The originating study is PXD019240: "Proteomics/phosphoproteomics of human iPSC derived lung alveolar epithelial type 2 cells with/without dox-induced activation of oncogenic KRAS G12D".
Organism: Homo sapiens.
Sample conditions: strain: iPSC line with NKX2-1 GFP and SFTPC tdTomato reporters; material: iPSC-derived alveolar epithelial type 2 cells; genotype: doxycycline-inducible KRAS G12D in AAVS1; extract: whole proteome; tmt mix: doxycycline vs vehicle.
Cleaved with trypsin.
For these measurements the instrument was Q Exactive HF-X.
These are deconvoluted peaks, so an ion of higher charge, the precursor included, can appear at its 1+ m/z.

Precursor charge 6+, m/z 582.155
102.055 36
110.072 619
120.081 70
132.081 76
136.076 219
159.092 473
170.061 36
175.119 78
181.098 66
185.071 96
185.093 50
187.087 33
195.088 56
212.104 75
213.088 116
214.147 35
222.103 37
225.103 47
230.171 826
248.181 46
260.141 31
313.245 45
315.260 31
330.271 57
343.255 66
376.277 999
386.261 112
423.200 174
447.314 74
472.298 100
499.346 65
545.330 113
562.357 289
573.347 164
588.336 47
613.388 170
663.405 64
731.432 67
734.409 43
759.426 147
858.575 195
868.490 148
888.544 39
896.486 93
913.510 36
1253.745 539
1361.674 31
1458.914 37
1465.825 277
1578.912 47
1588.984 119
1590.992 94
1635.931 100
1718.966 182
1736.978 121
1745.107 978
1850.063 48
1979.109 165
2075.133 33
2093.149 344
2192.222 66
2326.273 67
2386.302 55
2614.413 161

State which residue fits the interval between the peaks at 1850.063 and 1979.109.
Observed 129.046, residue mass 129.043, matched to glutamate (E).

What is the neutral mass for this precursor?
Using (m/z − 1.00728) × 6, the mass is 3486.886 Da.

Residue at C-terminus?
K = lysine.

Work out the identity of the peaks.
102.055 = imm(E); 110.072 = imm(H); 159.092 = imm(W); 185.093 = int PD-CO; 195.088 = int HG; 212.104 = int PN; 213.088 = int PD; 230.171 = intact tag; 315.260 = a1; 343.255 = b1; 376.277 = y1; 423.200 = int HGLD; 472.298 = b2; 545.330 = y2-NH3; 562.357 = y2; 573.347 = b3; 663.405 = y3; 731.432 = a4; 759.426 = b4; 868.490 = a5; 896.486 = b5; 1253.745 = b6; 1465.825 = b8; 1578.912 = b9; 1635.931 = b10; 1718.966 = b11-H2O; 1736.978 = b11; 1850.063 = b12; 1979.109 = b13; 2075.133 = b14-H2O; 2093.149 = b14; 2192.222 = b15; 2386.302 = b17; 2614.413 = b19

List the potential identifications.
[+229.1629]-IETWHK[+229.1629]PDLGTLENVHGLDPNTWK[+229.1629]
Conf.: 99%
Alternative assignments: none in contention

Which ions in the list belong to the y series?
y1, y2 and y3.